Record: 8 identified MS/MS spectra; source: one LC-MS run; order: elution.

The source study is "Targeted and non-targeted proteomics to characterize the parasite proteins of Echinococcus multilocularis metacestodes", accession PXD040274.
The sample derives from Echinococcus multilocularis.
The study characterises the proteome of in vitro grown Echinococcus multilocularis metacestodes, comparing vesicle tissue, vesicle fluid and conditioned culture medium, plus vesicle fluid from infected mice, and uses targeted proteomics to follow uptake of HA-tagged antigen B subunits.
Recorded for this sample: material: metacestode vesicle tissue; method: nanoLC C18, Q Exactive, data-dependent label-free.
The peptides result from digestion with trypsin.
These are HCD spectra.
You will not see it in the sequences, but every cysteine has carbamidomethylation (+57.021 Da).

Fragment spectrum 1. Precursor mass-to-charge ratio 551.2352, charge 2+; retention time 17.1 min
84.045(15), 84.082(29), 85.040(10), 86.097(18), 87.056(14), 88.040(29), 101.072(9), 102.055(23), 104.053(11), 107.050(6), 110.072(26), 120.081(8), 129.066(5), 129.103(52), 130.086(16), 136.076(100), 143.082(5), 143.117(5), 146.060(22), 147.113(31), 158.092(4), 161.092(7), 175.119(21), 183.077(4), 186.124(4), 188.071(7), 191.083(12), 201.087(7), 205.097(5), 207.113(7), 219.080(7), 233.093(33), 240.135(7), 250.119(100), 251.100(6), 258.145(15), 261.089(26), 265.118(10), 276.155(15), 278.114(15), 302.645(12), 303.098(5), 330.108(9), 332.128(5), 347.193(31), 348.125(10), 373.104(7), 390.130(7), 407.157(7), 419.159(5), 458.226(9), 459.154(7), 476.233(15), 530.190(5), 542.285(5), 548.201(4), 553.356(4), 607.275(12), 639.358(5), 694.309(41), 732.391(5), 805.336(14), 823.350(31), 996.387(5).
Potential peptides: {"NYESMEAEK via the M+1 peak": 0.99}
Protein: Erlin 1 (EmuJ_000930000, A0A068Y9Z1)
Location: 185-193
Explained peaks: 147.113 [y1]; 276.155 [y2]; 347.193 [y3]; 476.233 [y4]; 607.275 [y5]; 694.309 [y6]; 823.350 [y7]; 278.114 [b2]; 407.157 [b3]; 129.103 [y1-H2O]; 130.086 [y1-NH3]; 258.145 [y2-H2O]; 458.226 [y4-H2O]; 805.336 [y7-H2O]; 261.089 [b2-NH3]; 390.130 [b3-NH3]; 87.056 [a1]; 250.119 [a2]; 183.077 [int. EA-H2O]; 201.087 [int. EA]; 219.080 [int. SM]; 332.128 [int. MEA]; 348.125 [int. ESM]; 419.159 [int. SMEA]; 84.045 [Imm-E-H2O]; 84.082 [Imm-K-NH3]; 102.055 [Imm-E]; 104.053 [Imm-M]; 136.076 [Imm-Y]

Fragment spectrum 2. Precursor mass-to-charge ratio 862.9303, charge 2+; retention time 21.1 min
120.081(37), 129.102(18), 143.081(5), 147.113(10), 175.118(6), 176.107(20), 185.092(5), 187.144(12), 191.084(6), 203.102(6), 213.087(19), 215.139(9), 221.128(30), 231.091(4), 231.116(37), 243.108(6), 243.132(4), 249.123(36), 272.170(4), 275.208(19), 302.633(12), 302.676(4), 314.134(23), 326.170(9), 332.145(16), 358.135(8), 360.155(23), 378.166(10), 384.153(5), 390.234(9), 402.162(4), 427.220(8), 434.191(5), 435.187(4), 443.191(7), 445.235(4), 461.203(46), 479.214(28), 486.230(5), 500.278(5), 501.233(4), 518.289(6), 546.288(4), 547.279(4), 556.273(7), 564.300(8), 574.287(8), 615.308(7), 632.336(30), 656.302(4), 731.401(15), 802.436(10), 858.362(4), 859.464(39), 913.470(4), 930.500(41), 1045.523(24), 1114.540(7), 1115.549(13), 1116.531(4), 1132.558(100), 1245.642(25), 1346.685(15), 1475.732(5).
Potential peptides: {"FTETISDAGAVNQDKK via the M+1 peak": 0.99}
Protein: Calcium-transporting ATPase (EmuJ_000244800, A0A087W259)
Location: 188-203
Explained peaks: 147.113 [y1]; 275.208 [y2]; 390.234 [y3]; 518.289 [y4]; 632.336 [y5]; 731.401 [y6]; 802.436 [y7]; 859.464 [y8]; 930.500 [y9]; 1045.523 [y10]; 1132.558 [y11]; 1245.642 [y12]; 1346.685 [y13]; 1475.732 [y14]; 249.123 [b2]; 378.166 [b3]; 479.214 [b4]; 129.102 [y1-H2O]; 500.278 [y4-H2O]; 615.308 [y5-NH3]; 913.470 [y9-NH3]; 1114.540 [y11-H2O]; 360.155 [b3-H2O]; 461.203 [b4-H2O]; 574.287 [b5-H2O]; 221.128 [a2]; 187.144 [int. TI-CO]; 215.139 [int. TI]; 243.108 [int. NQ]; 314.134 [int. TET-H2O]; 332.145 [int. TET]; 358.135 [int. NQD]; 486.230 [int. NQDK]; 120.081 [Imm-F]; 1115.549 [y11-H2O M+1]

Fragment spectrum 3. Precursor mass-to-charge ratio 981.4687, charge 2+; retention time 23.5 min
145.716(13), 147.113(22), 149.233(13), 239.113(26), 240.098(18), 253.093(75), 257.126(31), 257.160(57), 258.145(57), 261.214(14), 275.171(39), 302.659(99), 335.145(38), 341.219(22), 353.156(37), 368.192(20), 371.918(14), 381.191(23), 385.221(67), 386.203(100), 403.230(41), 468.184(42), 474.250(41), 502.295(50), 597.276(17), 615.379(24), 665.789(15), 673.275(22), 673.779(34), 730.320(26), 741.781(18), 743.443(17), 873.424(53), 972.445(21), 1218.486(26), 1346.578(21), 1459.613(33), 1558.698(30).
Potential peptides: {"SQHDKN(deam)CEFAQLVQQK via the M+1 peak": 0.90}
Protein: Syntaxin binding protein 1 (EmuJ_000380500, A0A068Y2M2)
Location: 104-119
Explained peaks: 147.113 [y1]; 275.171 [y2]; 403.230 [y3]; 502.295 [y4]; 615.379 [y5]; 743.443 [y6]; 873.424 [y14++]; 353.156 [b3]; 468.184 [b4]; 1218.486 [b10]; 673.779 [b11++]; 1459.613 [b12]; 730.320 [b12++]; 1558.698 [b13]; 257.160 [y2-H2O]; 258.145 [y2-NH3]; 385.221 [y3-H2O]; 386.203 [y3-NH3]; 335.145 [b3-H2O]; 972.445 [parent-NH3++]; 253.093 [int. HD]; 257.126 [int. QQ]; 341.219 [int. QLV]; 381.191 [int. HDK]

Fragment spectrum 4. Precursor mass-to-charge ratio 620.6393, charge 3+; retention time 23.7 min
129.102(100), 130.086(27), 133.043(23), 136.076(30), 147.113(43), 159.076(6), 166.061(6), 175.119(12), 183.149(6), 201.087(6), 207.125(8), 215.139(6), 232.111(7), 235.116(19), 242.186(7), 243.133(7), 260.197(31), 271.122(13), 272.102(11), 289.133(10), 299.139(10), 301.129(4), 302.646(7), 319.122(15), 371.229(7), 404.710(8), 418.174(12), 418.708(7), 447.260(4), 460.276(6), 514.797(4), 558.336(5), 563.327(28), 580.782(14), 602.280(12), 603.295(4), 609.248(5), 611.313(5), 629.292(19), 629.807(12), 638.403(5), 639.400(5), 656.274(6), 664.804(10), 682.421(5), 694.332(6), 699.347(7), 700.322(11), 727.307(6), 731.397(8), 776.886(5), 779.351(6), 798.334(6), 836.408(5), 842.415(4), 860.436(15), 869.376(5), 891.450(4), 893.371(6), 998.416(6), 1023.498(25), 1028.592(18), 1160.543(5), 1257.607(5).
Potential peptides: {"CKELAPHYEEAAAELK via the M+1 peak": 0.99}
Protein: Protein disulfide-isomerase (EmuJ_001022300, A0A068YGS7)
Location: 284-299
Explained peaks: 147.113 [y1]; 260.197 [y2]; 460.276 [y4]; 731.397 [y7]; 860.436 [y8]; 1023.498 [y9]; 580.782 [y10++]; 1257.607 [y11]; 289.133 [b2]; 418.174 [b3]; 699.347 [b6]; 836.408 [b7]; 418.708 [b7++]; 664.804 [b11++]; 700.322 [b12++]; 129.102 [y1-H2O]; 130.086 [y1-NH3]; 242.186 [y2-H2O]; 371.229 [y3-H2O]; 776.886 [y14-H2O++]; 271.122 [b2-H2O]; 133.043 [a1]; 201.087 [int. EA]; 215.139 [int. EL-CO]; 243.133 [int. EL]; 301.129 [int. HY]; 727.307 [int. PHYEEA]; 136.076 [Imm-Y]

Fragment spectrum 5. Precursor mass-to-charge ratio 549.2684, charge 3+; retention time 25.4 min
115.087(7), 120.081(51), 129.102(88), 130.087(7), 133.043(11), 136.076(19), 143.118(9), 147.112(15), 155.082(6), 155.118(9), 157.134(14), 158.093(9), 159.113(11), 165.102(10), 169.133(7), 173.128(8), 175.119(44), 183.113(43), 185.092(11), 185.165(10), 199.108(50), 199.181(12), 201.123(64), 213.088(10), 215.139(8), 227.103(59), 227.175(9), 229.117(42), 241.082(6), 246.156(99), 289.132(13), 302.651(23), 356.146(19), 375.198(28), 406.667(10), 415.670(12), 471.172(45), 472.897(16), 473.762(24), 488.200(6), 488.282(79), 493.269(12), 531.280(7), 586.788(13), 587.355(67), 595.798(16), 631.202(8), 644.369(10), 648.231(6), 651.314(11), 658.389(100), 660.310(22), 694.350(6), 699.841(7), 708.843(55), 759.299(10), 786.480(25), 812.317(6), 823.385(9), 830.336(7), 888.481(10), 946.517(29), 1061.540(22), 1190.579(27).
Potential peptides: {"IDPEEDCKAVLEAR via the M+1 peak": 0.99}
Protein: Thyroid hormone receptor interactor 10 (EmuJ_000125900, A0A087VYS2)
Location: 262-275
Explained peaks: 175.119 [y1]; 246.156 [y2]; 375.198 [y3]; 488.282 [y4]; 587.355 [y5]; 658.389 [y6]; 786.480 [y7]; 946.517 [y8]; 473.762 [y8++]; 1061.540 [y9]; 531.280 [y9++]; 1190.579 [y10]; 595.798 [y10++]; 660.310 [y11++]; 708.843 [y12++]; 472.897 [y12+++]; 229.117 [b2]; 158.093 [y1-NH3]; 586.788 [y10-H2O++]; 651.314 [y11-H2O++]; 699.841 [y12-H2O++]; 201.123 [a2]; 185.092 [int. DP-CO]; 199.108 [int. PE-CO]; 213.088 [int. DP]; 227.103 [int. PE]; 289.132 [int. CK]; 356.146 [int. PEE]; 471.172 [int. DPEE]; 631.202 [int. PEEDC]; 759.299 [int. PEEDCK]; 133.043 [Imm-C(cam)]

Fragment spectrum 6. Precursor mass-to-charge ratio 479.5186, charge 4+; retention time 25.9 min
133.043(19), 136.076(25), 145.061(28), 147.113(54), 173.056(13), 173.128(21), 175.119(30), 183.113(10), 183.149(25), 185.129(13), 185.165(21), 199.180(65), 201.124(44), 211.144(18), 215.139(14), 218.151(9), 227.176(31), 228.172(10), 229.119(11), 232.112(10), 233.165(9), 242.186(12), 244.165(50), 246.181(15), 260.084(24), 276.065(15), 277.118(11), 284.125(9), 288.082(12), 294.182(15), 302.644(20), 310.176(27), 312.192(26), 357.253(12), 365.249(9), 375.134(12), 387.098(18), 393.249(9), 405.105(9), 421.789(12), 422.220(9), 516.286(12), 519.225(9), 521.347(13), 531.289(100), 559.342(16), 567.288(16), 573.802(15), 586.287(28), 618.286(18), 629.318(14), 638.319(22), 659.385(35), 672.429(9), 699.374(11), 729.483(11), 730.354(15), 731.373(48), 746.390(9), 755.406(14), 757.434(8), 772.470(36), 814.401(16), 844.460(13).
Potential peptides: {"KVPLTVEDCVIKPGTTR via the M+2 peak": 0.99}
Protein: DnaJ homolog subfamily B member 13 (A0A068Y8S0)
Location: 294-310
Explained peaks: 175.119 [y1]; 531.289 [y5]; 659.385 [y6]; 772.470 [y7]; 516.286 [y9++]; 573.802 [y10++]; 638.319 [y11++]; 228.172 [b2]; 629.318 [y11-H2O++]; 211.144 [b2-NH3]; 521.347 [b5-H2O]; 294.182 [int. PLT-H2O]; 312.192 [int. PLT]; 375.134 [int. DCV]; 387.098 [int. EDC-H2O]; 405.105 [int. EDC]; 133.043 [Imm-C(cam)]

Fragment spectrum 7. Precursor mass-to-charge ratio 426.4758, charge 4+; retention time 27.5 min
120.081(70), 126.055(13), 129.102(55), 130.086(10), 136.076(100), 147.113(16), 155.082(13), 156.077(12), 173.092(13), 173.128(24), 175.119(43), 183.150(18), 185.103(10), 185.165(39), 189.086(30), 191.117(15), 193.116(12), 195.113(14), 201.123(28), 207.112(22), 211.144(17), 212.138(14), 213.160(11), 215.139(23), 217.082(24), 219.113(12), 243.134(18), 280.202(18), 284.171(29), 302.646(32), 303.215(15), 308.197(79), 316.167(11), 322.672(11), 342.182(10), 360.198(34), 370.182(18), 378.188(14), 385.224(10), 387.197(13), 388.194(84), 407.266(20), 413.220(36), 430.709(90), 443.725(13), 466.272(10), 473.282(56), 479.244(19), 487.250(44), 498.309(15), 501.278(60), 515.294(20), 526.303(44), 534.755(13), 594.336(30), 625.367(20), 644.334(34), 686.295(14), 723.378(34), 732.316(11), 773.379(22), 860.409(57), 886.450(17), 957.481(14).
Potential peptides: {"RGSSILEAYEQYRK via the M+3 peak": 0.99}
Protein: dihydropyrimidinase (EmuJ_000953400, A0A068YBB3)
Location: 119-132
Explained peaks: 147.113 [y1]; 303.215 [y2]; 466.272 [y3]; 594.336 [y4]; 723.378 [y5]; 886.450 [y6]; 443.725 [y6++]; 957.481 [y7]; 479.244 [y7++]; 388.194 [b4]; 501.278 [b5]; 129.102 [y1-H2O]; 130.086 [y1-NH3]; 534.755 [y8-H2O++]; 370.182 [b4-H2O]; 360.198 [a4]; 473.282 [a5]; 136.076 [Imm-Y]

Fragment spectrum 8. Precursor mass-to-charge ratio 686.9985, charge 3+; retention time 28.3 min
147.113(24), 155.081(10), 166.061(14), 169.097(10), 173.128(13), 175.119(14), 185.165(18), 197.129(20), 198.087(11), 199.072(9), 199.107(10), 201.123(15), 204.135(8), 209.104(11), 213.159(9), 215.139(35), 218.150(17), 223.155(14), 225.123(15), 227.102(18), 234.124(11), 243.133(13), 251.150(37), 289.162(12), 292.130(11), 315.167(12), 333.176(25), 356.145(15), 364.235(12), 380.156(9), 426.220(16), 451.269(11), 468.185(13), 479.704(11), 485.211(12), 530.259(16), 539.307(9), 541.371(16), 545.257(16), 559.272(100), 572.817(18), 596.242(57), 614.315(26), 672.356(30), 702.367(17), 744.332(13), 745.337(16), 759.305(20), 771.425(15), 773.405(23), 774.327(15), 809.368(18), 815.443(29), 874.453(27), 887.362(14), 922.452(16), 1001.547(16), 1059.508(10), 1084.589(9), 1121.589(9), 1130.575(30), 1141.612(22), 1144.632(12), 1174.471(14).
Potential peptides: {"HASGDQYQATDLVIPEEGK via the M+1 peak": 0.99}
Explained peaks: 147.113 [y1]; 204.135 [y2]; 333.176 [y3]; 559.272 [y5]; 672.356 [y6]; 771.425 [y7]; 209.104 [b2]; 468.185 [b5]; 596.242 [b6]; 759.305 [b7]; 380.156 [b7++]; 887.362 [b8]; 479.704 [b9++]; 1174.471 [b11]; 315.167 [y3-H2O]; 356.145 [int. PEE]